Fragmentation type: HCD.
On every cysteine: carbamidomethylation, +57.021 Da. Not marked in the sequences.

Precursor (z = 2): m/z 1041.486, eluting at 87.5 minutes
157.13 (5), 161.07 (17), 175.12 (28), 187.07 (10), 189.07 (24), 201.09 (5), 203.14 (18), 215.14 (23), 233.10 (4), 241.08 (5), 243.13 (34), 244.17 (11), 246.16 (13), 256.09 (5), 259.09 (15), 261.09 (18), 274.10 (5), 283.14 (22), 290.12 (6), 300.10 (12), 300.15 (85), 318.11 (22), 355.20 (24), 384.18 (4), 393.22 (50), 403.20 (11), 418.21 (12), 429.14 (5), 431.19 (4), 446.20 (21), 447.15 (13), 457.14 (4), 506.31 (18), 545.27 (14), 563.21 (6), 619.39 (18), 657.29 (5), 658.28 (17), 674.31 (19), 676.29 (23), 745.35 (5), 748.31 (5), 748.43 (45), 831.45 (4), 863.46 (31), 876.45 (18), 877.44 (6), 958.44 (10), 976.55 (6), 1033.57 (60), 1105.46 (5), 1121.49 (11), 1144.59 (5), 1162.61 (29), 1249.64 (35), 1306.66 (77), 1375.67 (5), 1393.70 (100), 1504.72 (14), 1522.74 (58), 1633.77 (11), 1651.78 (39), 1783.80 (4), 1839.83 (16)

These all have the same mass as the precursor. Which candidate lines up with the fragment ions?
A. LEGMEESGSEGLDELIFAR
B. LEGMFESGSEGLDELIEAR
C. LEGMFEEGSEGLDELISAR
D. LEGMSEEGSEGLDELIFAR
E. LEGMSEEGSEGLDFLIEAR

A fits best.

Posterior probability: 99%
Peak annotations:
  1393.70 y13
  300.15 b3
  1306.66 y12
  1033.57 y9
  1522.74 y14
  393.22 y3
  748.43 y6
  1651.78 y15
  1249.64 y11
  243.13 b2
  863.46 y7
  1162.61 y10
  175.12 y1
  189.07 GM internal
  215.14 a2
  318.11 EGM internal
  619.39 y5
  506.31 y4
  261.09 ME internal
  161.07 GM-CO internal
  1839.83 y17
  259.09 EE internal
  1504.72 y14-H2O
  246.16 y2
  447.15 EGME internal
  300.10 EGM-H2O internal
  1633.77 y15-H2O
  403.20 a4
  187.07 EG internal
  976.55 y8
  274.10 ESG internal
  1144.59 y10-H2O
  1375.67 y13-H2O
  256.09 ESG-H2O internal
  241.08 EE-H2O internal
  431.19 b4
  233.10 ME-CO internal